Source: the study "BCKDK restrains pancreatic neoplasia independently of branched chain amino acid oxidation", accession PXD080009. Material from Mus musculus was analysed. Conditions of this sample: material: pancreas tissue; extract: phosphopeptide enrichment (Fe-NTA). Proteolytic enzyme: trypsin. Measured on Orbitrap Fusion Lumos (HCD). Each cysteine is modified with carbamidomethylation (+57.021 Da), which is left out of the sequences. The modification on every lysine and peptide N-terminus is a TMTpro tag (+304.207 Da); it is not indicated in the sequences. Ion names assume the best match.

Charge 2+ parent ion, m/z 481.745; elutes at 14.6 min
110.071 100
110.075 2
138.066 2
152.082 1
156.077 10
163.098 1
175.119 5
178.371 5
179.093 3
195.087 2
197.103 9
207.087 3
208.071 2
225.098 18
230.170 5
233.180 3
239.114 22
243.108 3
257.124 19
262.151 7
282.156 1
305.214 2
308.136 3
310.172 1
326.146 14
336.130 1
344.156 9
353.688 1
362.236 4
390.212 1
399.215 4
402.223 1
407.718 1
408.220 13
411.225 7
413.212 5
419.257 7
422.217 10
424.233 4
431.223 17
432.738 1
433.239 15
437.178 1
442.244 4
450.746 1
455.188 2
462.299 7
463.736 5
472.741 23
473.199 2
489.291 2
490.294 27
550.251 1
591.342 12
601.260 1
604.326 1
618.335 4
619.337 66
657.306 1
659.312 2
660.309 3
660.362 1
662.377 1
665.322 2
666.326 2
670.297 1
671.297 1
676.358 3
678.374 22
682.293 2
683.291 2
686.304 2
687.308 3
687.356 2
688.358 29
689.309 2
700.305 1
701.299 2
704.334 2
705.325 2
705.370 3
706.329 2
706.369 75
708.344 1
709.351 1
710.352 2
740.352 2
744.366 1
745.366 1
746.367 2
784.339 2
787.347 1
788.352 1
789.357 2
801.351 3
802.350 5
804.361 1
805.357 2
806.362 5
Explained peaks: 110.071 = immonium H; 197.103 = int(SH-CO); 207.087 = int(SH-H2O); 225.098 = int(SH); 239.114 = y2-H2O; 257.124 = y2; 305.214 = cleaved tag; 326.146 = y3-H2O; 344.156 = y3; 362.236 = b1; 413.212 = b6-H2O²⁺; 419.257 = b2; 422.217 = b6²⁺; 455.188 = y4-H2O; 462.299 = a3; 472.741 = precursor-H2O²⁺; 473.199 = y4; 490.294 = b3; 591.342 = a4; 601.260 = y6; 619.337 = b4; 678.374 = a5; 688.358 = b5-H2O; 706.369 = b5
Rank 1: GGAESHT
Estimated confidence: 98%
PTMs: only the fixed ones
Formula: C33[13C]7H64N10[15N]2O15
Calculated monoisotopic mass: 961.4790 Da
Bond coverage: 6 of 6
Protein: Cysteine-rich protein 1 (Crip1, P63254)
Location: 69-75